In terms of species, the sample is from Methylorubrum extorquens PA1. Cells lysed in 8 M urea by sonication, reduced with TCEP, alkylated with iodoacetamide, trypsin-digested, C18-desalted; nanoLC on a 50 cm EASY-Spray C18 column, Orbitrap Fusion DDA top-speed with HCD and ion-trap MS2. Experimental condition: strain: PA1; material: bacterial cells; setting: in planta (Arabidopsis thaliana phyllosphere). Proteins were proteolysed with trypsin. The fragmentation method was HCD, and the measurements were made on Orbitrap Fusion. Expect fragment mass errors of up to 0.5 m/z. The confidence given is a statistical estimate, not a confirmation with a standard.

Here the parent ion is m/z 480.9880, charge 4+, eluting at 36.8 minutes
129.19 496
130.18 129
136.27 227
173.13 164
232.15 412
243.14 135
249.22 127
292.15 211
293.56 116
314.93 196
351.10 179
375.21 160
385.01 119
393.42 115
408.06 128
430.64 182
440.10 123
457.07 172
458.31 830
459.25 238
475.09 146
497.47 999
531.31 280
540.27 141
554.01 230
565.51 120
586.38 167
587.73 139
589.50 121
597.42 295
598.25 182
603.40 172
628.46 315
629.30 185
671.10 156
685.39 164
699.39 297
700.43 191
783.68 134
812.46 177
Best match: NGGKLEESLDEYKPEGR
Chance of being right: 0.99
Molecular formula: C81H129N23O31; Calculated monoisotopic mass: 1919.9225 Da; Mass error: +0.2 ppm; From protein: MxaD protein (mxaD, Q49142); Position in protein: 77-93; Species: Methylorubrum extorquens; Observed mass: 1919.923 Da; Residues the ladder does not order: N1-E7, D10-E11, P14-E15, G16-R17
Peak labels:
ion	m/z
y2+	232.15
y4+	458.31
y5+	586.38
y6++	375.21
y8++	497.47
y9++	554.01
y10++	597.42
Imm-Y	136.27
y4+ iso1	459.25